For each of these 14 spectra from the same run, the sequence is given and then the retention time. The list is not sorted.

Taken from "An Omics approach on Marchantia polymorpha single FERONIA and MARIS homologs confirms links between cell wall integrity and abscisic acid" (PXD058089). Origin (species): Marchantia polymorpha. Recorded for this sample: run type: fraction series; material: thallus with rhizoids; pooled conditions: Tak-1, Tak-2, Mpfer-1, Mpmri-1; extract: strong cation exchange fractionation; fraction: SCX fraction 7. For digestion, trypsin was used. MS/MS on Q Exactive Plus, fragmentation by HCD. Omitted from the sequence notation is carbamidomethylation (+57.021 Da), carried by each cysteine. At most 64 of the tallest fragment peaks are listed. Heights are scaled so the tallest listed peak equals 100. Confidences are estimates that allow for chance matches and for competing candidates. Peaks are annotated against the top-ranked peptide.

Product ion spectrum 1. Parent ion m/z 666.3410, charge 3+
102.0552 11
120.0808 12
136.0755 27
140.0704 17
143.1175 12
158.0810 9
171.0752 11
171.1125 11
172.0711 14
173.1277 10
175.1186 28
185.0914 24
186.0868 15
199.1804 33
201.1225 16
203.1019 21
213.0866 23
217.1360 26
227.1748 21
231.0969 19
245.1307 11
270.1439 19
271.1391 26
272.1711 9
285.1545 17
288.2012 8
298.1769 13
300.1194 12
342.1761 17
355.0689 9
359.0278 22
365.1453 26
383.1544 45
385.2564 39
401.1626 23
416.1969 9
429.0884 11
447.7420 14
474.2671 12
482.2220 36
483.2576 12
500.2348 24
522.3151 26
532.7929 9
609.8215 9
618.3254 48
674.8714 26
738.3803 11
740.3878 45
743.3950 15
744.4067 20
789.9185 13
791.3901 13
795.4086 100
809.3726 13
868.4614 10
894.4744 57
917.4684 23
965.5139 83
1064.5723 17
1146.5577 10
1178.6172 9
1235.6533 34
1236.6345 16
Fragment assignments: 102.0552 (a1); 143.1175 (internal IG-CO); 171.1125 (internal IG); 172.0711 (internal GN); 173.1277 (internal TV-CO); 175.1186 (y1); 201.1225 (internal TV); 203.1019 (a2); 213.0866 (b2-H2O); 217.1360 (internal MI-CO); 231.0969 (b2); 245.1307 (internal MI); 271.1391 (internal GNV); 285.1545 (internal IGN); 288.2012 (y2); 300.1194 (b3-H2O); 342.1761 (internal GNVA); 385.2564 (y3); 401.1626 (b4-H2O); 416.1969 (internal MIGN); 447.7420 (y8²⁺); 483.2576 (y9²⁺); 500.2348 (b5-H2O); 522.3151 (y4); 532.7929 (y10²⁺); 609.8215 (y12-NH3²⁺); 618.3254 (y12²⁺); 674.8714 (y13²⁺); 738.3803 (y6); 740.3878 (y14²⁺); 789.9185 (y15²⁺); 795.4086 (y7); 894.4744 (y8); 965.5139 (y9); 1064.5723 (y10); 1178.6172 (y11); 1235.6533 (y12)
Peptide call: ETSTVMIGNVAVGSEHPIR
P(correct): 0.99
tR = 70.1 min

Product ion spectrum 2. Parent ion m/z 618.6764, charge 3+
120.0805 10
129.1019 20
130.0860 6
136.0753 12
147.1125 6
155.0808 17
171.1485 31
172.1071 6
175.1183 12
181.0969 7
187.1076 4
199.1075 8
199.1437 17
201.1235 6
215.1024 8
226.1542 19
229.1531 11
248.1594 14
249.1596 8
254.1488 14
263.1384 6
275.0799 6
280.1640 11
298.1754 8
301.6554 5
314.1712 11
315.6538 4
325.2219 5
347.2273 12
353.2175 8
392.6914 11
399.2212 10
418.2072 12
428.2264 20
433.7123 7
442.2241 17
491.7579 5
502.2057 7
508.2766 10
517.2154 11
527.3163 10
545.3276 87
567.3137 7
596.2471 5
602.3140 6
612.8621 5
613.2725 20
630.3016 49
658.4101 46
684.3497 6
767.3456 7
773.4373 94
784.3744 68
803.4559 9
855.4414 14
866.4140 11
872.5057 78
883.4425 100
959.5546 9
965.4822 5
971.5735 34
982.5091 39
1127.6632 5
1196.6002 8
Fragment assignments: 129.1019 (y1-H2O); 130.0860 (y1-NH3); 147.1125 (y1); 155.0808 (internal PG); 171.1485 (internal VV-CO); 181.0969 (internal PT-H2O); 187.1076 (internal VD-CO); 199.1075 (internal PT); 199.1437 (internal VV); 201.1235 (internal TV); 215.1024 (internal VD); 248.1594 (y2); 254.1488 (internal PGV); 275.0799 (internal NC); 280.1640 (internal PTV-H2O); 298.1754 (internal PTV); 314.1712 (internal VVD); 315.6538 (b5²⁺); 347.2273 (y3); 353.2175 (internal PGVV); 392.6914 (b7²⁺); 399.2212 (internal PTVT); 433.7123 (b8-NH3²⁺); 442.2241 (b8²⁺); 491.7579 (b9²⁺); 502.2057 (internal NCNL); 517.2154 (b4); 527.3163 (y5-H2O); 545.3276 (y5); 567.3137 (internal PGVVVD); 612.8621 (y12²⁺); 613.2725 (b5-NH3); 630.3016 (b5); 658.4101 (y6); 767.3456 (b7-NH3); 773.4373 (y7); 784.3744 (b7); 855.4414 (a8); 866.4140 (b8-NH3); 872.5057 (y8); 883.4425 (b8); 965.4822 (b9-NH3); 971.5735 (y9); 982.5091 (b9); 1127.6632 (y11); 1196.6002 (b11)
Peptide call: KNCNLPGVVVDLPTVTK
P(correct): 0.99
tR = 78.1 min

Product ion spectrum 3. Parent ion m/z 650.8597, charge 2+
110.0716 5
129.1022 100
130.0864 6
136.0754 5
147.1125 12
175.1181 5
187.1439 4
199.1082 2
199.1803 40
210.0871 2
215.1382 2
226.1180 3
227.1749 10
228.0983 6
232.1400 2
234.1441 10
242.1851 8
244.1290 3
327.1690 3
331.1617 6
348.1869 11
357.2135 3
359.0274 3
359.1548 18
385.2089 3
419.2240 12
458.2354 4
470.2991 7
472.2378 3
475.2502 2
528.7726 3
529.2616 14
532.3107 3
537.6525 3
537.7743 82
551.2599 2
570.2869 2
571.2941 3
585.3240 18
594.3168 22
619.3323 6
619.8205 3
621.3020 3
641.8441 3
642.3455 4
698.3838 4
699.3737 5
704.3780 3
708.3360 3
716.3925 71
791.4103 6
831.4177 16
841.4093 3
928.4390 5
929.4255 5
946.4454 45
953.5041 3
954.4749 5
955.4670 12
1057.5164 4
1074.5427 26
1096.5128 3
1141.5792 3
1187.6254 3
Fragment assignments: 129.1022 (y1-H2O); 130.0864 (y1-NH3); 147.1125 (y1); 199.1803 (a2); 227.1749 (b2); 234.1441 (y2); 242.1851 (internal LK); 244.1290 (internal KD); 331.1617 (y3-NH3); 348.1869 (y3); 357.2135 (internal LKD); 359.1548 (internal KDD); 385.2089 (b7²⁺); 419.2240 (y4); 470.2991 (b4); 472.2378 (internal LKDD); 528.7726 (y10-H2O²⁺); 529.2616 (y10-NH3²⁺); 532.3107 (y5); 537.7743 (y10²⁺); 570.2869 (internal PSLANS); 585.3240 (b5); 594.3168 (y11²⁺); 642.3455 (parent-NH3²⁺); 698.3838 (y7-H2O); 716.3925 (y7); 831.4177 (y8); 928.4390 (y9-H2O); 929.4255 (y9-NH3); 946.4454 (y9); 1057.5164 (y10-NH3); 1074.5427 (y10); 1187.6254 (y11)
Peptide call: LLKDDPSLANSK
P(correct): 0.99
tR = 33.5 min

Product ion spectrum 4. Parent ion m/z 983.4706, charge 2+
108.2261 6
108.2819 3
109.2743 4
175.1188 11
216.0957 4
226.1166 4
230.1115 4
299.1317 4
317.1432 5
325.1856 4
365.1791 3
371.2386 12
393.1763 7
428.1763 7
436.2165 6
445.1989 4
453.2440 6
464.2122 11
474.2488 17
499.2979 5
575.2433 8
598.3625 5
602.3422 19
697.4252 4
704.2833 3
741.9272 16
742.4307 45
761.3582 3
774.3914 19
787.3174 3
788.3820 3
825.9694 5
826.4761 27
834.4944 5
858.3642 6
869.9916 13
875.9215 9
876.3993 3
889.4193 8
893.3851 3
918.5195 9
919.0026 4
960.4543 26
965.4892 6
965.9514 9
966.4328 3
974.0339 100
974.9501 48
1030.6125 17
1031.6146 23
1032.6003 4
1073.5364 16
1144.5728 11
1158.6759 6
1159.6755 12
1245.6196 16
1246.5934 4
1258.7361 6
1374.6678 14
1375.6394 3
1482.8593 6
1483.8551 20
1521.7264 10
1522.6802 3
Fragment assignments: 175.1188 (y1); 216.0957 (b2); 299.1317 (b3-H2O); 317.1432 (b3); 428.1763 (b4-NH3); 445.1989 (b4); 464.2122 (internal STQF); 474.2488 (y4); 575.2433 (b5-NH3); 602.3422 (y5); 704.2833 (b6-NH3); 761.3582 (y14²⁺); 774.3914 (y7); 875.9215 (y16²⁺); 889.4193 (y8); 893.3851 (b8); 960.4543 (y9); 974.9501 (parent-NH3²⁺); 1073.5364 (y10); 1144.5728 (y11); 1245.6196 (y12); 1374.6678 (y13); 1521.7264 (y14)
Peptide call: QSTQFETAIADGDKPAMR
P(correct): 0.99
Another precursor seems to contribute: EPSPAPQVQPVHVVQPVR [z=2] - 371.2386 (y3); 499.2979 (y4); 598.3625 (y5); 834.4944 (y7); 1030.6125 (y9); 1158.6759 (y10)
tR = 60.1 min

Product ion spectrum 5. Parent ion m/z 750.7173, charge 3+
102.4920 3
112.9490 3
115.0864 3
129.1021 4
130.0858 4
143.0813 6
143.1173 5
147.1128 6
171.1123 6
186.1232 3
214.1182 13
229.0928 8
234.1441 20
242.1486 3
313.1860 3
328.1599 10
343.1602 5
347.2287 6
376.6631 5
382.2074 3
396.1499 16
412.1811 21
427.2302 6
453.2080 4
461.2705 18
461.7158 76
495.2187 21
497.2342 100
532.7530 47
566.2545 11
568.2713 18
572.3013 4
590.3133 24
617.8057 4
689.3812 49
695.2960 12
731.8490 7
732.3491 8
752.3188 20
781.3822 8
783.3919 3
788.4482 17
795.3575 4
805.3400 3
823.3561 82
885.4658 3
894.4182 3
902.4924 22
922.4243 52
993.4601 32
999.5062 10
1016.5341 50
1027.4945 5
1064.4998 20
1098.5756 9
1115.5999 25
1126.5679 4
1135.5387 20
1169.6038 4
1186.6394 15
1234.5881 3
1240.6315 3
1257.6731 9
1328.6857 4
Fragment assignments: 115.0864 (internal AA-CO); 129.1021 (y1-H2O); 130.0858 (y1-NH3); 143.0813 (internal AA); 143.1173 (internal VA-CO); 147.1128 (y1); 171.1123 (internal VA); 186.1232 (internal VN-CO); 214.1182 (internal VN); 229.0928 (internal NN); 234.1441 (y2); 242.1486 (internal AVA); 313.1860 (internal NVV); 328.1599 (internal VNN); 343.1602 (internal VEN); 347.2287 (y3); 376.6631 (b7²⁺); 396.1499 (b3); 412.1811 (b8²⁺); 427.2302 (internal VNNV); 461.2705 (y4); 461.7158 (b9²⁺); 495.2187 (b4); 497.2342 (b10²⁺); 532.7530 (b11²⁺); 566.2545 (b5); 568.2713 (b12²⁺); 572.3013 (y5-H2O); 590.3133 (y5); 617.8057 (b13²⁺); 689.3812 (y6); 695.2960 (b6); 731.8490 (b15²⁺); 732.3491 (b15²⁺ isotope); 752.3188 (b7); 781.3822 (b16²⁺); 788.4482 (y7); 795.3575 (a8); 805.3400 (b8-H2O); 823.3561 (b8); 885.4658 (y8-NH3); 902.4924 (y8); 922.4243 (b9); 993.4601 (b10); 999.5062 (y9-NH3); 1016.5341 (y9); 1064.4998 (b11); 1098.5756 (y10-NH3); 1115.5999 (y10); 1135.5387 (b12); 1169.6038 (y11-NH3); 1186.6394 (y11); 1257.6731 (y12)
Peptide call: [Acetyl]-SEHVAEGAVAAAVNNVVENLSK
P(correct): 0.99
tR = 97.4 min

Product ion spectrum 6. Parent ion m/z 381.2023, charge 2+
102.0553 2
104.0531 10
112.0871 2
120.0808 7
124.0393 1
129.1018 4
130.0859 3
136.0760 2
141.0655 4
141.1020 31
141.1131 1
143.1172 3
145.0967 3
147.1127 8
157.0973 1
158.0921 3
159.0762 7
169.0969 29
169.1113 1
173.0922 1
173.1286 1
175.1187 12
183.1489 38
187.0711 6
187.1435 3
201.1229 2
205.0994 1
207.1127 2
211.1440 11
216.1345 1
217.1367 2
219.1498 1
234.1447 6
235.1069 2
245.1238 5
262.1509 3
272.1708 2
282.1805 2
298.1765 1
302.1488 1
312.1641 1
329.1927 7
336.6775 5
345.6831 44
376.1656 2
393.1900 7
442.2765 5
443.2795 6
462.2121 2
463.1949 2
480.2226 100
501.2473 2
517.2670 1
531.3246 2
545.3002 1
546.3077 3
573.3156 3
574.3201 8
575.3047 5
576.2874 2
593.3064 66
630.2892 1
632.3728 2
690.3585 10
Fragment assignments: 104.0531 (M immonium); 112.0871 (R-NH3 immonium); 141.1020 (a2); 158.0921 (y1-NH3); 169.0969 (b2); 173.1286 (internal IS-CO); 175.1187 (y1); 183.1489 (internal PI-CO); 201.1229 (internal IS); 211.1440 (internal PI); 245.1238 (y2-NH3); 262.1509 (y2); 282.1805 (b3); 298.1765 (internal PIS); 336.6775 (y6-H2O²⁺); 345.6831 (y6²⁺); 376.1656 (y3-NH3); 393.1900 (y3); 462.2121 (y4-H2O); 463.1949 (y4-NH3); 480.2226 (y4); 593.3064 (y5); 690.3585 (y6)
Peptide call: APISMSR
P(correct): 0.99
tR = 25.8 min

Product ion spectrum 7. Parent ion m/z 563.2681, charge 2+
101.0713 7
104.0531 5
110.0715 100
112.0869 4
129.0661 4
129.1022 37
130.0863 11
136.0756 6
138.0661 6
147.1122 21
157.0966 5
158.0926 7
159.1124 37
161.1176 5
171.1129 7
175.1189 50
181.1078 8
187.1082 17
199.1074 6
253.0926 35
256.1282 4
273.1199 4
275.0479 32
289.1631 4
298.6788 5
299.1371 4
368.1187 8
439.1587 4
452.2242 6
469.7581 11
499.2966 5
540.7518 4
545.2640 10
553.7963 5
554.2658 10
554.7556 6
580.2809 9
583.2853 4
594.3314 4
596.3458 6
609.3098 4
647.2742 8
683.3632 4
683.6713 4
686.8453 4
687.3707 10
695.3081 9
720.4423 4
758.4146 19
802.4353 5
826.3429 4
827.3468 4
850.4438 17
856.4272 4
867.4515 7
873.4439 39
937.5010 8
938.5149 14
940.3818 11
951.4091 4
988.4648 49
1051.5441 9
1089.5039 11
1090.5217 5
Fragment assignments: 101.0713 (internal AG-CO); 110.0715 (H immonium); 112.0869 (R-NH3 immonium); 129.0661 (internal AG); 158.0926 (y1-NH3); 175.1189 (y1); 253.0926 (b2); 273.1199 (y2-NH3); 368.1187 (b3); 439.1587 (b4); 554.2658 (parent-H2O²⁺); 554.7556 (parent-NH3²⁺); 687.3707 (y6); 758.4146 (y7); 856.4272 (y8-NH3); 873.4439 (y8); 951.4091 (b9); 988.4648 (y9)
Peptide call: HDDAGNLIDR
P(correct): 0.99
tR = 29.5 min

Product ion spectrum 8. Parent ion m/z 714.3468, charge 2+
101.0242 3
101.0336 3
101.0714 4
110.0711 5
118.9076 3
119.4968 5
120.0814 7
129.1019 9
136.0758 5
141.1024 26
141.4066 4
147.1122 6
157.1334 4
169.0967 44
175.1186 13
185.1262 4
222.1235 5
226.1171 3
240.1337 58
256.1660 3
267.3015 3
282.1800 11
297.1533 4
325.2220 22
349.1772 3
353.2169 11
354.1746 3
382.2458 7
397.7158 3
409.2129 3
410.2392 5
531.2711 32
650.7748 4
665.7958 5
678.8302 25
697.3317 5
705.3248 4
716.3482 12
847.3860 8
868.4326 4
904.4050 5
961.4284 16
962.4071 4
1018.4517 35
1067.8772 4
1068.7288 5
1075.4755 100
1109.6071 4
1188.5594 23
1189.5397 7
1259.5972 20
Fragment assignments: 101.0714 (Q immonium); 141.1024 (a2); 157.1334 (internal AL-CO); 169.0967 (b2); 175.1186 (y1); 185.1262 (internal AL); 222.1235 (b3-H2O); 226.1171 (internal QP); 240.1337 (b3); 282.1800 (internal PAL); 325.2220 (a4); 353.2169 (b4); 354.1746 (internal QPGA); 382.2458 (a5); 410.2392 (b5); 531.2711 (y5); 678.8302 (y15²⁺); 716.3482 (y7); 847.3860 (y8); 904.4050 (y9); 961.4284 (y10); 1018.4517 (y11); 1075.4755 (y12); 1188.5594 (y13); 1259.5972 (y14)
Peptide call: APALGGGGMGQPGAMR
P(correct): 0.99
tR = 51.1 min

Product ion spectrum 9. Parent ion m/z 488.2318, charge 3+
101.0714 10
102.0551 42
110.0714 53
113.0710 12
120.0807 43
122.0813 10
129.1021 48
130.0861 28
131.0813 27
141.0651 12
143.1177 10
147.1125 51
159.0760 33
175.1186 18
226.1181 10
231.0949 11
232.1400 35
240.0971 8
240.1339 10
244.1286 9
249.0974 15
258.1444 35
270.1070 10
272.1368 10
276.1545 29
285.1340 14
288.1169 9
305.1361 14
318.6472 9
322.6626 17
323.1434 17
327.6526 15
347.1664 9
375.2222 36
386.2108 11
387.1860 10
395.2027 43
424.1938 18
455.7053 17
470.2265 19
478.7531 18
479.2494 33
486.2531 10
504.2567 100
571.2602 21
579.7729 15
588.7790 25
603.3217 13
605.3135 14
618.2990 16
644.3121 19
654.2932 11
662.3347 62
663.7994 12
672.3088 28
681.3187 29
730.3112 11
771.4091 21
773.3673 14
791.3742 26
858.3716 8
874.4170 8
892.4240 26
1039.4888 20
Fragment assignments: 101.0714 (Q immonium); 102.0551 (E immonium); 110.0714 (H immonium); 120.0807 (F immonium); 129.1021 (y1-H2O); 130.0861 (y1-NH3); 131.0813 (a2); 141.0651 (b2-H2O); 147.1125 (y1); 159.0760 (b2); 231.0949 (internal TE); 258.1444 (y2-H2O); 270.1070 (b3-NH3); 276.1545 (y2); 285.1340 (internal HF); 288.1169 (internal TEG); 322.6626 (y6-H2O²⁺); 323.1434 (internal GQH); 327.6526 (b6-H2O²⁺); 375.2222 (y3); 387.1860 (y7-H2O²⁺); 424.1938 (b4); 486.2531 (y4-H2O); 571.2602 (b5); 579.7729 (y10-H2O²⁺); 588.7790 (y10²⁺); 605.3135 (y5); 644.3121 (a6); 654.2932 (b6-H2O); 662.3347 (y6); 672.3088 (b6); 681.3187 (y12²⁺); 773.3673 (y7-H2O); 791.3742 (y7); 858.3716 (b8); 874.4170 (y8-H2O); 892.4240 (y8); 1039.4888 (y9)
Peptide call: TGQHFTEGTEVEK
P(correct): 0.99
tR = 26.6 min

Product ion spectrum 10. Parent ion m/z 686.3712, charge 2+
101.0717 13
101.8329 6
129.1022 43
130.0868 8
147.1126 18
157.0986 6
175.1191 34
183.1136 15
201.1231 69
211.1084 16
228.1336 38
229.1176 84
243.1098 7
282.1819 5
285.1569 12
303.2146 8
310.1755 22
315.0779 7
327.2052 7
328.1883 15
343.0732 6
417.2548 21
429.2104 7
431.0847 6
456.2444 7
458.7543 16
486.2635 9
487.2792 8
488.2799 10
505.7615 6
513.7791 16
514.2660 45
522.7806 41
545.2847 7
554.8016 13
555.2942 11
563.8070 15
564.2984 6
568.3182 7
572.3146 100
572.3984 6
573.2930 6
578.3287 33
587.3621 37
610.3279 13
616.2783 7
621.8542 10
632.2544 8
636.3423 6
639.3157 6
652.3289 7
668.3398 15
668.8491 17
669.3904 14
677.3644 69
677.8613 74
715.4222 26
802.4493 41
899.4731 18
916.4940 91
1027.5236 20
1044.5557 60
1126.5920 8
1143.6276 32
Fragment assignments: 101.0717 (Q immonium); 175.1191 (y1); 201.1231 (a2); 211.1084 (b2-H2O); 228.1336 (internal VQ); 229.1176 (b2); 243.1098 (internal QN); 285.1569 (internal GIN); 303.2146 (y2); 310.1755 (b3-H2O); 327.2052 (internal VVQ); 328.1883 (b3); 417.2548 (y3); 429.2104 (internal VQNS); 456.2444 (b4); 458.7543 (y8²⁺); 513.7791 (y9-H2O²⁺); 514.2660 (y9-NH3²⁺); 522.7806 (y9²⁺); 563.8070 (y10-NH3²⁺); 572.3146 (y10²⁺); 587.3621 (y5); 621.8542 (y11²⁺); 639.3157 (b6-H2O); 677.3644 (parent-H2O²⁺); 677.8613 (parent-NH3²⁺); 715.4222 (y6); 802.4493 (y7); 899.4731 (y8-NH3); 916.4940 (y8); 1027.5236 (y9-NH3); 1044.5557 (y9); 1126.5920 (y10-NH3); 1143.6276 (y10)
Peptide call: EVVQNSQGINKR
P(correct): 0.99
tR = 16.7 min

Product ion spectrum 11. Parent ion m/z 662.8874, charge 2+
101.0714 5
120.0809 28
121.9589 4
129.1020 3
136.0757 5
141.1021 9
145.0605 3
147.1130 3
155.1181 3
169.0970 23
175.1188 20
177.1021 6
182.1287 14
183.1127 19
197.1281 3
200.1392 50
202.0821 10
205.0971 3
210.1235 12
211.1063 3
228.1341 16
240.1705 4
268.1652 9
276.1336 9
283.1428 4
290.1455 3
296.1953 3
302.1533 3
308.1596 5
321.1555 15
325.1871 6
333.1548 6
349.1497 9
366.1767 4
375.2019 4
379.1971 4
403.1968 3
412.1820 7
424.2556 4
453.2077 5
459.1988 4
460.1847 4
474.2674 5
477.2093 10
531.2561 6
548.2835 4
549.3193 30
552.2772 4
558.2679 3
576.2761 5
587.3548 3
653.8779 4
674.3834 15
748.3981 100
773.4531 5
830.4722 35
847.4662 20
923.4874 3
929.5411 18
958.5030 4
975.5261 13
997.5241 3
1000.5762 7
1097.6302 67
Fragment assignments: 101.0714 (a1); 141.1021 (internal PA-CO); 169.0970 (internal PA); 175.1188 (y1); 197.1281 (internal VP); 200.1392 (a2); 210.1235 (b2-H2O); 211.1063 (b2-NH3); 228.1341 (b2); 268.1652 (internal VPA); 308.1596 (b3-NH3); 325.1871 (b3); 379.1971 (b4-NH3); 424.2556 (internal PAVGV); 474.2674 (y4); 549.3193 (y11²⁺); 587.3548 (y5); 653.8779 (parent-H2O²⁺); 674.3834 (y6); 773.4531 (y7); 830.4722 (y8); 929.5411 (y9); 1000.5762 (y10); 1097.6302 (y11)
Peptide call: QVPAVGVSLGIER
P(correct): 0.90
tR = 75.4 min

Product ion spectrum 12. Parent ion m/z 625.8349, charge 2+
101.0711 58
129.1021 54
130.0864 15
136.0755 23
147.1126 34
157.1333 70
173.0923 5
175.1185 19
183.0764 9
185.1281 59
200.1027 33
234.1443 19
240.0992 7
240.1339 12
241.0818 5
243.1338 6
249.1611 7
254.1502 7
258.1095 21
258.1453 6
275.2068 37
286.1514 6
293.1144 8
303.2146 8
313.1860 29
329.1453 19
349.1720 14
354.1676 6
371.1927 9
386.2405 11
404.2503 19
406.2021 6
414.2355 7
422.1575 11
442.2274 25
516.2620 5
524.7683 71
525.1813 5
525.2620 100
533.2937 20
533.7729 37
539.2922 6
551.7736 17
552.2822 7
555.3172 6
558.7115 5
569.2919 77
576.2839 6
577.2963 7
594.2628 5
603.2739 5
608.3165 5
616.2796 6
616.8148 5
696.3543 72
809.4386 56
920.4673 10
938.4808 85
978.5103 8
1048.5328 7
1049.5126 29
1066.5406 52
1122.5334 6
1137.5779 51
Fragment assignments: 101.0711 (Q immonium); 129.1021 (y1-H2O); 130.0864 (y1-NH3); 136.0755 (Y immonium); 147.1126 (y1); 157.1333 (a2); 185.1281 (b2); 200.1027 (internal AQ); 240.0992 (internal QE-H2O); 240.1339 (internal EK-H2O); 243.1338 (internal EI); 258.1095 (internal QE); 258.1453 (internal EK); 275.2068 (y2); 293.1144 (internal YE); 313.1860 (b3); 329.1453 (internal AQE); 371.1927 (internal QEI); 386.2405 (y3-H2O); 404.2503 (y3); 414.2355 (a4); 422.1575 (internal YEE); 442.2274 (b4); 516.2620 (y4-NH3); 524.7683 (y8-H2O²⁺); 525.2620 (y8-NH3²⁺); 533.2937 (y4); 533.7729 (y8²⁺); 555.3172 (b5); 569.2919 (y9²⁺); 696.3543 (y5); 809.4386 (y6); 920.4673 (y7-H2O); 938.4808 (y7); 1048.5328 (y8-H2O); 1049.5126 (y8-NH3); 1066.5406 (y8); 1137.5779 (y9)
Peptide call: IAQEIYEEKK
P(correct): 0.99
tR = 28.9 min

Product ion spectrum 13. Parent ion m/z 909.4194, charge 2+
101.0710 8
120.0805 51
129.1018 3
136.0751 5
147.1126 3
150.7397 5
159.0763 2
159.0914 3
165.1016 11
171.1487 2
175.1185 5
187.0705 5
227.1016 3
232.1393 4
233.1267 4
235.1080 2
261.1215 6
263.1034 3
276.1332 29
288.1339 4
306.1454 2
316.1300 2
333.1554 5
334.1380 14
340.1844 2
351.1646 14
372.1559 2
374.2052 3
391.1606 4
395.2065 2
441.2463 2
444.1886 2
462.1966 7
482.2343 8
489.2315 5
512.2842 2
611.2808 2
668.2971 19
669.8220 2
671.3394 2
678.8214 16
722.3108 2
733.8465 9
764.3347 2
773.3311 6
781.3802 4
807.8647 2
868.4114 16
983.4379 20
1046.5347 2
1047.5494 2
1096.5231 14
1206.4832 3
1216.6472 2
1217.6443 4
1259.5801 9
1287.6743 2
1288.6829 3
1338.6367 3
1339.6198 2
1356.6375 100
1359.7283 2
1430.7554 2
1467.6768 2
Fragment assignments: 101.0710 (Q immonium); 120.0805 (F immonium); 136.0751 (Y immonium); 159.0763 (a2); 175.1185 (y1); 187.0705 (b2); 232.1393 (y2); 233.1267 (internal PY-CO); 235.1080 (internal DF-CO); 261.1215 (internal PY); 263.1034 (internal DF); 276.1332 (internal FQ); 306.1454 (a3); 316.1300 (b3-H2O); 334.1380 (b3); 374.2052 (internal PYL); 391.1606 (internal DFQ); 395.2065 (y3); 444.1886 (b4-H2O); 462.1966 (b4); 482.2343 (y4); 489.2315 (internal PYLD); 611.2808 (y5); 668.2971 (y6); 669.8220 (y12-H2O²⁺); 678.8214 (y12²⁺); 722.3108 (b6); 733.8465 (y13-H2O²⁺); 781.3802 (y7); 807.8647 (y14-NH3²⁺); 868.4114 (y8); 983.4379 (y9); 1096.5231 (y10); 1259.5801 (y11); 1338.6367 (y12-H2O); 1339.6198 (y12-NH3); 1356.6375 (y12); 1467.6768 (y13-NH3)
Peptide call: ADFQPYLDSIGESYGR
P(correct): 0.99
tR = 83.6 min

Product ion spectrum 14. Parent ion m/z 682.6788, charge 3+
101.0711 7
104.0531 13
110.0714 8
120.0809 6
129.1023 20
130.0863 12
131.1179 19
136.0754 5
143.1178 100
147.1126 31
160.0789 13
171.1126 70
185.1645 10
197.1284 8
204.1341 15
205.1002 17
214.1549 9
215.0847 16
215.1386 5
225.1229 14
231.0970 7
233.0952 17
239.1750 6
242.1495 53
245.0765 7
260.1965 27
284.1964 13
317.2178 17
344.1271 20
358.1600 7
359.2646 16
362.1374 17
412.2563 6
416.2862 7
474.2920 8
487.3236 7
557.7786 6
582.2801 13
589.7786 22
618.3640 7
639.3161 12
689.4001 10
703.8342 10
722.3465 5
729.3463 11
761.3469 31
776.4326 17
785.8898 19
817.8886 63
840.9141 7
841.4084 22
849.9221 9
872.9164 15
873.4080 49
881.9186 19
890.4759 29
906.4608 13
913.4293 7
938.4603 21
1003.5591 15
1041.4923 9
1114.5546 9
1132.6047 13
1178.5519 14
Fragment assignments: 101.0711 (Q immonium); 104.0531 (M immonium); 110.0714 (H immonium); 129.1023 (y1-H2O); 130.0863 (y1-NH3); 136.0754 (Y immonium); 143.1178 (a2); 147.1126 (y1); 171.1126 (b2); 214.1549 (internal IQ-CO); 242.1495 (internal IQ); 245.0765 (internal DE); 260.1965 (y2); 284.1964 (b3); 358.1600 (internal LDE); 359.2646 (y3); 412.2563 (b4); 474.2920 (y4); 557.7786 (y9-CH4SO²⁺); 589.7786 (y9²⁺); 639.3161 (y10²⁺); 703.8342 (y11²⁺); 722.3465 (b12²⁺); 729.3463 (y12-CH4SO²⁺); 761.3469 (y12²⁺); 785.8898 (y13-CH4SO²⁺); 817.8886 (y13²⁺); 849.9221 (y14-CH4SO²⁺); 872.9164 (y14-H2O²⁺); 873.4080 (y14-NH3²⁺); 881.9186 (y14²⁺); 906.4608 (y15-CH4SO²⁺); 913.4293 (y7); 938.4603 (y15²⁺); 1041.4923 (y8); 1114.5546 (y9-CH4SO); 1178.5519 (y9)
Peptide call: AVIQLDEVHQM[Oxidation]YEDVLK
P(correct): 0.99
Another precursor seems to contribute: MTELNSAMAVLGK [z=2] - 204.1341 (y2); 233.0952 (b2); 317.2178 (y3); 362.1374 (b3); 416.2862 (y4); 487.3236 (y5); 618.3640 (y6); 689.4001 (y7); 776.4326 (y8); 890.4759 (y9); 1003.5591 (y10); 1132.6047 (y11)
tR = 79.9 min